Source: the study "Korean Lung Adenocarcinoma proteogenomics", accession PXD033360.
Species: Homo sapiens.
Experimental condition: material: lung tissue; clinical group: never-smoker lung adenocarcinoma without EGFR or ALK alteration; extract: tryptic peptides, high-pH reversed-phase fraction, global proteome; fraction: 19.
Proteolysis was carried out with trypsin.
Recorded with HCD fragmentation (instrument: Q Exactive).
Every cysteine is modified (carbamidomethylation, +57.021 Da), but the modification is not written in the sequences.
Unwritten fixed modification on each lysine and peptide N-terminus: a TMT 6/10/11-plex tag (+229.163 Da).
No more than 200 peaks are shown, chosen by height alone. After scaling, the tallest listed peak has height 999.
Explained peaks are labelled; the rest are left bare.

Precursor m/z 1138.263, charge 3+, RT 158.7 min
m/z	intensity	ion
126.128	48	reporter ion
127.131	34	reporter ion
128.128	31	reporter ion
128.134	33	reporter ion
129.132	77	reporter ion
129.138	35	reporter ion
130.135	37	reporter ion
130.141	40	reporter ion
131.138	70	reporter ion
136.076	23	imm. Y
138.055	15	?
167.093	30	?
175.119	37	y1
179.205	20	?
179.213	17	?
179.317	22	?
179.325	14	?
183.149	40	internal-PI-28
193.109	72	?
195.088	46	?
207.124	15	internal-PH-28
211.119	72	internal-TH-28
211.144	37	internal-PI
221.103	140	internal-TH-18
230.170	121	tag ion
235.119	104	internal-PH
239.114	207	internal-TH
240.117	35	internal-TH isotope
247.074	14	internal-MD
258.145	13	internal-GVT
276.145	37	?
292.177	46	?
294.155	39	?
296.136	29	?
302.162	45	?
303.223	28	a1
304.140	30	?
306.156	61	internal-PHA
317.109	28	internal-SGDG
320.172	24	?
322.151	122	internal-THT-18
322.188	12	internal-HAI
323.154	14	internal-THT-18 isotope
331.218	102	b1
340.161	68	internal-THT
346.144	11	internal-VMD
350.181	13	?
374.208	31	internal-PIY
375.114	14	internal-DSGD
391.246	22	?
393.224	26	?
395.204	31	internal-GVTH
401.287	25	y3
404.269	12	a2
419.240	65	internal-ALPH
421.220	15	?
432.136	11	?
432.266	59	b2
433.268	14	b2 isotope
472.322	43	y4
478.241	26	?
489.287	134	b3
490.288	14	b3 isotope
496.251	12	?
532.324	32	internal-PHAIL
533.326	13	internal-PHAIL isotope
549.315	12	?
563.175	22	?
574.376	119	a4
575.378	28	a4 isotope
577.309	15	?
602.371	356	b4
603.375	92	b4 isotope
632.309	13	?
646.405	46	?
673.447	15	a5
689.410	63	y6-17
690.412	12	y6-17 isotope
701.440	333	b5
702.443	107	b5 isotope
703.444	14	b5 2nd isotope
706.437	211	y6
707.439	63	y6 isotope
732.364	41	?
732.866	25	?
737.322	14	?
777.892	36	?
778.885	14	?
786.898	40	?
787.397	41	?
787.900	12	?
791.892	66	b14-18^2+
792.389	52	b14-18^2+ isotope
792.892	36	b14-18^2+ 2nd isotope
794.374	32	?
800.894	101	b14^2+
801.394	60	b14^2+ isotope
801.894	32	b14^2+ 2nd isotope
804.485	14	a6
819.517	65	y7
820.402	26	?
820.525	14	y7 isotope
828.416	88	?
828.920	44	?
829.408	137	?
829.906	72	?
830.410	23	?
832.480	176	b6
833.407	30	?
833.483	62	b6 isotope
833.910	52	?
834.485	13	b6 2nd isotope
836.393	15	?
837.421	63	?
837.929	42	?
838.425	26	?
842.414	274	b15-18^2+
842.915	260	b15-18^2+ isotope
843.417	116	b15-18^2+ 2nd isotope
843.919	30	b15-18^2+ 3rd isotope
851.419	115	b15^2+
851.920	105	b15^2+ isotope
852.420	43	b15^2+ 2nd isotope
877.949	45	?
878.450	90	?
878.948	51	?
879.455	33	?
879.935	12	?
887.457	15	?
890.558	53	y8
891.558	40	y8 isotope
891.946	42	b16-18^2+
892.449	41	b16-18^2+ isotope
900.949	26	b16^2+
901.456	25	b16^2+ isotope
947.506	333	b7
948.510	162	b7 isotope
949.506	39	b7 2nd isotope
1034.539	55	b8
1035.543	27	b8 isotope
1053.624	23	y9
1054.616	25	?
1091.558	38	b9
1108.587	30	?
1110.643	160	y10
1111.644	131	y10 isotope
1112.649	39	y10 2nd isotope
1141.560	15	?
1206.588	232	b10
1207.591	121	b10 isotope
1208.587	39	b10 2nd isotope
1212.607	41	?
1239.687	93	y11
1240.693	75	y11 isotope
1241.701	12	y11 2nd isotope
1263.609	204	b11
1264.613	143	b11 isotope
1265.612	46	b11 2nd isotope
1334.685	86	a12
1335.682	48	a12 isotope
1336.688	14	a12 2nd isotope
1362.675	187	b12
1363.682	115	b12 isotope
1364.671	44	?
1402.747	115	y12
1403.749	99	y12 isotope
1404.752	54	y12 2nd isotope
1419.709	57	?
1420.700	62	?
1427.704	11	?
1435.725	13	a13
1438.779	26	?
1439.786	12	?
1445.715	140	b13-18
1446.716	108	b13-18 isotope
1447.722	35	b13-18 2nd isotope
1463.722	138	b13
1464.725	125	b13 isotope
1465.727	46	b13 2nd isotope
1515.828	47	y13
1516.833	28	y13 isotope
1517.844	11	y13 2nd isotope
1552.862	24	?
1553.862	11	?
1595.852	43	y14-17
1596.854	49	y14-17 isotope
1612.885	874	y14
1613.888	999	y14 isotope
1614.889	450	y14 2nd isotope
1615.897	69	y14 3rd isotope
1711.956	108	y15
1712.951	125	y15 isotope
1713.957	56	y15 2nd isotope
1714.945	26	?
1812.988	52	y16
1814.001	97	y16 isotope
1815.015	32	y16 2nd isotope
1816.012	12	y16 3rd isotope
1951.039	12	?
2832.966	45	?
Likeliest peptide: TTGIVMDSGDGVTHTVPIYEGYALPHAILR
Match confidence: confident
Monoisotopic mass: 3411.7700 Da; Observed mass: 3411.767 Da; Residues whose order the peaks leave open: P25-H26